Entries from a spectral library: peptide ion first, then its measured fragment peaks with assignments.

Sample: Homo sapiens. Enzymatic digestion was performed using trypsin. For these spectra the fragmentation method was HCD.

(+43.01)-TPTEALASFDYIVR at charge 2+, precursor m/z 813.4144
Mz 181.10 Int 6.8 = PT-H2O internal
Mz 199.11 Int 18.8 = PT internal
Mz 254.15 Int 10.2
Mz 274.19 Int 8.0 = y2
Mz 300.15 Int 4.9
Mz 302.13 Int 4.9 = TEA internal
Mz 310.14 Int 23.7 = PTE-H2O internal
Mz 328.15 Int 19.1 = PTE internal
Mz 387.27 Int 5.9 = y3
Mz 399.19 Int 47.2 = PTEA internal
Mz 402.25 Int 4.6
Mz 424.18 Int 5.2
Mz 429.20 Int 5.0
Mz 454.19 Int 10.1 = b4-H2O
Mz 464.36 Int 8.9
Mz 472.20 Int 10.1 = b4
Mz 484.28 Int 7.6
Mz 494.26 Int 5.2
Mz 500.23 Int 8.2
Mz 501.31 Int 5.3
Mz 506.26 Int 4.6
Mz 512.27 Int 16.7 = PTEAL internal
Mz 526.37 Int 7.5
Mz 543.24 Int 22.2 = b5
Mz 550.33 Int 20.8 = y4
Mz 583.31 Int 13.7 = PTEALA internal
Mz 656.32 Int 8.9 = b6
Mz 665.36 Int 12.3 = y5
Mz 666.35 Int 4.6
Mz 669.32 Int 11.4
Mz 715.44 Int 5.6
Mz 726.46 Int 5.0
Mz 732.38 Int 5.3 = y13-H2O++
Mz 736.63 Int 7.1
Mz 738.34 Int 5.0
Mz 741.38 Int 26.8 = y13++
Mz 747.89 Int 19.8
Mz 782.40 Int 4.6
Mz 783.41 Int 5.2
Mz 791.91 Int 6.7
Mz 802.48 Int 14.9
Mz 867.40 Int 5.4
Mz 868.40 Int 5.5
Mz 869.43 Int 11.6
Mz 899.46 Int 80.2 = y7
Mz 915.56 Int 7.9
Mz 970.50 Int 100.0 = y8
Mz 980.48 Int 8.3
Mz 986.60 Int 6.6
Mz 1039.53 Int 10.7
Mz 1051.73 Int 10.5
Mz 1083.58 Int 53.0 = y9
Mz 1125.44 Int 4.5
Mz 1127.56 Int 8.6
Mz 1128.56 Int 14.2
Mz 1150.80 Int 4.6
Mz 1154.62 Int 42.1 = y10
Mz 1186.61 Int 11.5
Mz 1240.64 Int 8.1
Mz 1241.64 Int 12.6
Mz 1283.66 Int 24.1 = y11
Mz 1287.69 Int 4.6
Mz 1384.70 Int 11.8 = y12
Mz 1394.70 Int 5.4
Probability correct: 0.99

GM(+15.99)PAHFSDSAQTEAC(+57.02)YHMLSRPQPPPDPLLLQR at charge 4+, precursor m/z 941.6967
Mz 110.07 Int 13.5 = immonium H
Mz 124.04 Int 12.7
Mz 188.04 Int 13.4
Mz 205.06 Int 19.7 = b2
Mz 306.16 Int 6.0 = PAH internal
Mz 373.15 Int 12.3 = b4
Mz 482.22 Int 6.6 = a5
Mz 510.21 Int 11.2 = b5
Mz 573.34 Int 16.3 = y10++
Mz 657.28 Int 8.6 = b6
Mz 665.70 Int 13.2 = y17+++
Mz 739.48 Int 68.3 = y6
Mz 773.40 Int 5.6 = y19+++
Mz 797.42 Int 11.5
Mz 807.46 Int 7.4 = y14++
Mz 807.97 Int 9.0
Mz 848.66 Int 11.9
Mz 848.91 Int 30.1
Mz 849.16 Int 39.7
Mz 864.00 Int 17.3 = y15++
Mz 868.91 Int 5.7
Mz 873.78 Int 5.5 = y22+++
Mz 886.44 Int 5.6
Mz 890.69 Int 58.3 = y31++++
Mz 890.94 Int 100.0 = y31++++ iso1
Mz 891.18 Int 92.6 = y31++++ iso2
Mz 918.93 Int 6.5
Mz 919.19 Int 5.9
Mz 921.70 Int 6.8
Mz 925.70 Int 36.3 = parent-CH4SO++++
Mz 925.95 Int 74.5 = parent-CH4SO++++ iso1
Mz 926.20 Int 89.2 = parent-CH4SO++++ iso2
Mz 927.69 Int 6.9
Mz 929.52 Int 24.7 = y16++
Mz 937.20 Int 7.1 = parent-H2O++++
Mz 937.44 Int 19.2 = parent-NH3++++
Mz 937.70 Int 21.7 = parent-NH3++++ iso1
Mz 953.89 Int 7.1 = b17++
Mz 969.14 Int 6.7
Mz 969.48 Int 15.3
Mz 988.10 Int 8.3
Mz 998.05 Int 44.1 = y17++
Mz 1007.82 Int 10.1
Mz 1009.11 Int 13.3 = b27+++
Mz 1017.41 Int 6.4 = b10
Mz 1030.82 Int 5.5
Mz 1036.51 Int 15.0 = y27+++
Mz 1048.62 Int 7.7 = y9
Mz 1079.59 Int 12.6 = y18++
Mz 1079.84 Int 5.7
Mz 1080.07 Int 19.0
Mz 1080.59 Int 13.1
Mz 1085.52 Int 28.8 = y28+++
Mz 1125.54 Int 6.5
Mz 1131.21 Int 24.8 = y29+++
Mz 1145.49 Int 9.4
Mz 1155.24 Int 8.3
Mz 1159.59 Int 20.2 = y19++
Mz 1187.24 Int 13.6 = y31+++
Mz 1195.12 Int 24.8 = y20++
Mz 1259.64 Int 10.0 = y21++
Mz 1260.14 Int 20.1 = y21++ iso1
Mz 1310.16 Int 14.6 = y22++
Mz 1554.74 Int 6.2
Probability correct: 0.99

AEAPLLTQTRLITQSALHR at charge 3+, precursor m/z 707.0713
Mz 141.10 Int 6.9
Mz 155.08 Int 6.5
Mz 156.14 Int 5.2
Mz 171.01 Int 4.7
Mz 173.09 Int 16.3 = a2
Mz 175.12 Int 15.1 = y1
Mz 183.15 Int 31.5 = PL-CO internal
Mz 201.09 Int 56.4 = b2
Mz 202.57 Int 5.5
Mz 207.18 Int 6.0
Mz 211.14 Int 24.8 = PL internal
Mz 262.14 Int 6.6
Mz 272.13 Int 9.3 = b3
Mz 300.13 Int 9.5
Mz 583.33 Int 11.6 = y5
Mz 616.70 Int 30.0 = y16+++
Mz 712.41 Int 11.6 = y12++
Mz 762.93 Int 73.7 = y13++
Mz 763.43 Int 100.0 = y13++ iso1
Mz 773.26 Int 8.1
Mz 812.43 Int 26.9 = y7
Mz 819.48 Int 51.9 = y14++
Mz 819.98 Int 93.3 = y14++ iso1
Mz 865.66 Int 8.5
Mz 876.02 Int 35.4 = y15++
Mz 924.55 Int 78.5 = y16++
Mz 960.06 Int 26.7 = y17++
Mz 960.57 Int 36.2 = y17++ iso1
Mz 986.83 Int 7.8
Probability correct: 0.99

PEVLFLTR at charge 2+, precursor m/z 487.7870
Mz 120.08 Int 4.7 = immonium F
Mz 126.11 Int 4.2
Mz 148.94 Int 4.0
Mz 175.12 Int 4.5 = y1
Mz 177.00 Int 6.7
Mz 199.11 Int 53.3 = a2
Mz 215.14 Int 4.5 = LT internal
Mz 227.10 Int 82.8 = b2
Mz 232.06 Int 19.3
Mz 239.09 Int 5.9
Mz 239.16 Int 10.0
Mz 254.04 Int 11.8
Mz 255.02 Int 5.3
Mz 259.14 Int 5.2 = y2-NH3
Mz 276.16 Int 4.4 = y2
Mz 294.95 Int 5.0
Mz 326.17 Int 29.4 = b3
Mz 371.00 Int 33.0
Mz 372.97 Int 5.0
Mz 380.91 Int 5.0
Mz 389.01 Int 8.1
Mz 389.96 Int 9.8
Mz 431.68 Int 4.7
Mz 464.95 Int 26.7
Mz 536.32 Int 51.1 = y4
Mz 564.18 Int 5.1
Mz 618.32 Int 6.1
Mz 649.40 Int 69.8 = y5
Mz 731.41 Int 10.9
Mz 748.47 Int 100.0 = y6
Mz 877.51 Int 49.8 = y7
Probability correct: 0.99